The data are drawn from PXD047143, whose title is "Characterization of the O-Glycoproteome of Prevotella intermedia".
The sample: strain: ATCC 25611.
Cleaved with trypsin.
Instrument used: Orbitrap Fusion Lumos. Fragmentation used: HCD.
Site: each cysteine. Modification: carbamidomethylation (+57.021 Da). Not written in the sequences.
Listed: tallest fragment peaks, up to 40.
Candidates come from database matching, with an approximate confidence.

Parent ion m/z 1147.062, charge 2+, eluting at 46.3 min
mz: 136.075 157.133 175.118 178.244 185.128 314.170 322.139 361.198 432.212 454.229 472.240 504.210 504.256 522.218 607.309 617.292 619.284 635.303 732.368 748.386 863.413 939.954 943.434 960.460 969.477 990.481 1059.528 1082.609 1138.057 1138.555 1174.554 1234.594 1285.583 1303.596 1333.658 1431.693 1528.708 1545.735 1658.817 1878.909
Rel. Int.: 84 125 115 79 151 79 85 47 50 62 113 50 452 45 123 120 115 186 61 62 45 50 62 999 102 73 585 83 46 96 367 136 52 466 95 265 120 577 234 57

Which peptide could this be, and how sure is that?
1) ALETGYINKEDVPMLDE[+14.0157]WR (90%)

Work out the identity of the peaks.
175.12  y(1) +R
361.20  y(2) +W
504.26  y(3) +E[+14.0157]
619.28  y(4) +D
732.37  y(5) +L
863.41  y(6) +M
960.46  y(7) +P
1059.53  y(8) +V
1174.55  y(9) +D
1303.60  y(10) +E
1431.69  y(11) +K
1545.74  y(12) +N
1658.82  y(13) +I
1878.91  y(15) +GY
939.95  y(15) 2+
990.48  y(16) 2+ +T
185.13  b(2) +AL
314.17  b(3) +E
472.24  b(5) +TG
635.30  b(6) +Y
748.39  b(7) +I
1234.59  b(11)
1333.66  b(12) +V
943.43  y(7)-NH3
1285.58  y(10)-H2O
1528.71  y(12)-NH3
454.23  b(5)-H2O
617.29  b(6)-H2O
157.13  a(2)
607.31  a(6)
1138.06  prec-H2O 2+
1138.56  prec-NH3 2+
322.14  internal TGY
136.08  immonium Y

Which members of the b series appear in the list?
b2, b3, b5, b6, b7, b11 and b12.

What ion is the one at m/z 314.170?
m/z 314.170 represents b(3), namely the first 3 residues (ALE), charge 1+.